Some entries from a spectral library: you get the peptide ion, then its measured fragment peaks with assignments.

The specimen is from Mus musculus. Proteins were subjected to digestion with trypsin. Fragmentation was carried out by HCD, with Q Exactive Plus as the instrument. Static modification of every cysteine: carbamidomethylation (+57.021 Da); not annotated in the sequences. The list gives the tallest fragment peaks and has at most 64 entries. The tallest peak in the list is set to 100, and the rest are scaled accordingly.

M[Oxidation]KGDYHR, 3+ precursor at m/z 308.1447
m/z=66.827, I=2
m/z=66.835, I=2
m/z=70.066, I=55
m/z=72.082, I=36
m/z=73.066, I=2
m/z=74.061, I=18
m/z=84.045, I=19
m/z=84.082, I=100 (Imm-K-NH3)
m/z=86.097, I=31
m/z=88.040, I=4 (Imm-D)
m/z=101.061, I=2
m/z=101.071, I=4
m/z=102.056, I=5
m/z=110.072, I=31 (Imm-H)
m/z=112.088, I=6 (Imm-R-NH3)
m/z=115.087, I=2
m/z=116.071, I=4
m/z=117.091, I=4
m/z=129.094, I=2
m/z=129.103, I=32
m/z=130.086, I=8
m/z=136.076, I=15 (Imm-Y)
m/z=147.113, I=9
m/z=156.077, I=4
m/z=156.593, I=5 (y2^2)
m/z=158.092, I=4 (y1-NH3)
m/z=169.134, I=15
m/z=171.150, I=5
m/z=175.120, I=30 (y1)
m/z=197.129, I=7
m/z=209.105, I=2
m/z=225.098, I=4
m/z=229.611, I=4 (y3-NH3^2)
m/z=238.125, I=12 (y3^2)
m/z=240.135, I=2
m/z=246.157, I=6
m/z=250.159, I=4
m/z=253.093, I=4
m/z=258.864, I=5
m/z=262.151, I=5
m/z=265.493, I=2
m/z=270.824, I=6
m/z=272.173, I=2
m/z=272.649, I=4
m/z=276.874, I=4
m/z=286.489, I=4
m/z=290.890, I=4
m/z=297.488, I=5
m/z=304.162, I=16
m/z=312.179, I=10 (y2)
m/z=324.150, I=5 (y5^2)
m/z=375.199, I=2
m/z=398.232, I=4
m/z=399.214, I=5
m/z=404.746, I=2
m/z=413.261, I=9
m/z=417.248, I=7
m/z=419.190, I=5
m/z=446.238, I=2
m/z=475.241, I=5 (y3)
m/z=498.277, I=2
m/z=599.329, I=20
m/z=647.288, I=2 (y5)
m/z=698.392, I=4
Match probability: 98%

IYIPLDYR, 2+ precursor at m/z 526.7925
m/z=74.060, I=9
m/z=84.045, I=7
m/z=84.081, I=15
m/z=86.097, I=100 (Imm-L/I)
m/z=87.055, I=3
m/z=88.040, I=7 (Imm-D)
m/z=97.732, I=2
m/z=101.071, I=3
m/z=102.055, I=5
m/z=104.053, I=5
m/z=110.071, I=14
m/z=120.081, I=18
m/z=129.102, I=13
m/z=130.086, I=8
m/z=136.075, I=19 (Imm-Y)
m/z=141.102, I=2
m/z=143.117, I=7
m/z=147.112, I=10
m/z=150.058, I=4
m/z=155.117, I=3
m/z=156.076, I=7
m/z=157.133, I=2
m/z=158.092, I=2 (y1-NH3)
m/z=159.091, I=6
m/z=169.133, I=3
m/z=171.112, I=3
m/z=173.128, I=9
m/z=175.118, I=10 (y1)
m/z=183.112, I=5
m/z=183.149, I=6 (int IP-CO)
m/z=185.128, I=3
m/z=185.164, I=2
m/z=187.143, I=8
m/z=197.128, I=2
m/z=199.180, I=3
m/z=200.138, I=13
m/z=201.123, I=10 (int LD-CO)
m/z=211.143, I=7 (int IP)
m/z=215.138, I=3
m/z=227.116, I=6
m/z=228.133, I=3
m/z=229.118, I=3 (int LD)
m/z=244.165, I=2
m/z=249.159, I=28 (a2)
m/z=260.195, I=3
m/z=272.171, I=3
m/z=277.154, I=24 (b2)
m/z=284.160, I=2
m/z=298.139, I=6
m/z=332.175, I=4 (y5^2)
m/z=373.218, I=3
m/z=409.217, I=3
m/z=453.207, I=25 (y3)
m/z=508.275, I=3
m/z=566.290, I=3 (y4)
m/z=595.296, I=5
m/z=663.344, I=10 (y5)
m/z=674.444, I=5
m/z=720.367, I=3
m/z=724.344, I=4
m/z=776.431, I=2 (y6)
m/z=790.317, I=3
m/z=825.383, I=10
m/z=837.434, I=3
Match probability: 95%

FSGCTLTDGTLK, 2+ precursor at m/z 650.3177
m/z=97.732, I=6
m/z=102.055, I=5
m/z=110.071, I=7
m/z=120.081, I=100 (Imm-F)
m/z=127.087, I=6
m/z=129.102, I=26 (y1-H2O)
m/z=130.086, I=8 (y1-NH3)
m/z=133.043, I=10 (Imm-C(cam))
m/z=136.075, I=19
m/z=147.112, I=15 (y1)
m/z=159.076, I=3 (int GT)
m/z=159.091, I=4
m/z=162.091, I=13
m/z=175.089, I=4
m/z=175.119, I=11
m/z=183.076, I=7
m/z=183.149, I=4
m/z=187.071, I=6
m/z=187.107, I=4
m/z=200.103, I=9
m/z=201.086, I=5
m/z=207.112, I=39 (a2)
m/z=215.138, I=4 (int TL)
m/z=217.098, I=9 (b2-H2O)
m/z=218.059, I=5 (int GC)
m/z=226.118, I=4
m/z=228.096, I=6
m/z=235.107, I=20 (b2)
m/z=260.197, I=9 (y2)
m/z=274.120, I=11 (b3-H2O)
m/z=300.154, I=6
m/z=305.090, I=4 (int SGC)
m/z=309.154, I=8
m/z=400.254, I=5 (y4-H2O)
m/z=415.733, I=7 (y8-H2O^2)
m/z=418.265, I=22 (y4)
m/z=424.163, I=4
m/z=450.242, I=4
m/z=470.223, I=4
m/z=473.165, I=4
m/z=498.163, I=5
m/z=516.173, I=8
m/z=522.269, I=10
m/z=533.294, I=12 (y5)
m/z=594.283, I=4
m/z=634.339, I=31 (y6)
m/z=679.305, I=14
m/z=685.326, I=15
m/z=747.424, I=23 (y7)
m/z=767.359, I=8
m/z=784.397, I=13
m/z=788.357, I=7
m/z=830.463, I=4 (y8-H2O)
m/z=848.470, I=37 (y8)
m/z=864.417, I=5
m/z=913.442, I=7
m/z=928.413, I=4
m/z=935.446, I=6
m/z=1008.497, I=10 (y9)
m/z=1022.458, I=10
m/z=1065.522, I=33 (y10)
m/z=1134.542, I=5 (y11-H2O)
m/z=1152.553, I=19 (y11)
m/z=1236.552, I=4
Match probability: 99%